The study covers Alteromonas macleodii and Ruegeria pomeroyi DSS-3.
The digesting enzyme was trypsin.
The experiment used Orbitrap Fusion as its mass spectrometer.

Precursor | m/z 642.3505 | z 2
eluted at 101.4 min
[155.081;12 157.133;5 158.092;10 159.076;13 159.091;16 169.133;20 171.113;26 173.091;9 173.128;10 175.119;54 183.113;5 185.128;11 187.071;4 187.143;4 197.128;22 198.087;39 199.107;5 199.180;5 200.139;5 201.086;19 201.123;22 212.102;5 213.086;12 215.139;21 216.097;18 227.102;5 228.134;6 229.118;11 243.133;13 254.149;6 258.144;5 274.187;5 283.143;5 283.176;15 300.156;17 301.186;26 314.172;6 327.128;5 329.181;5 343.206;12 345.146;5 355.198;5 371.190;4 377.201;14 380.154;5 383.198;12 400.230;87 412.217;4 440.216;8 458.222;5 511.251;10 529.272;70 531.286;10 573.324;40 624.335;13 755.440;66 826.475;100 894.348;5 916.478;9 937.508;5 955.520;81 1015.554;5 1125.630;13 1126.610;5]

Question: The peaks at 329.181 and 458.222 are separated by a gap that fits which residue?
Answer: The interval measures 129.041 and matches glutamate (E), residue mass 129.043.

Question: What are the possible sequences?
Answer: GTGLEALIEGPAR
Match probability: 99%

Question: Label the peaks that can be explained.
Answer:
155.081: int GP
157.133: int AL-CO
158.092: y1-NH3
159.076: b2
171.113: int GL
173.091: int EA-CO
175.119: y1
185.128: int AL
187.071: int EG
198.087: b3-H2O
201.086: int EA
215.139: int LE-CO
216.097: b3
243.133: int LE
300.156: int GLE
301.186: a4
314.172: int LEA
329.181: b4
343.206: y3
371.190: int GLEA
383.198: y4-NH3
400.230: y4
440.216: b5-H2O
458.222: b5
511.251: b6-H2O
624.335: b7-H2O
755.440: b8
826.475: y8
937.508: y9-H2O
955.520: y9
1125.630: y11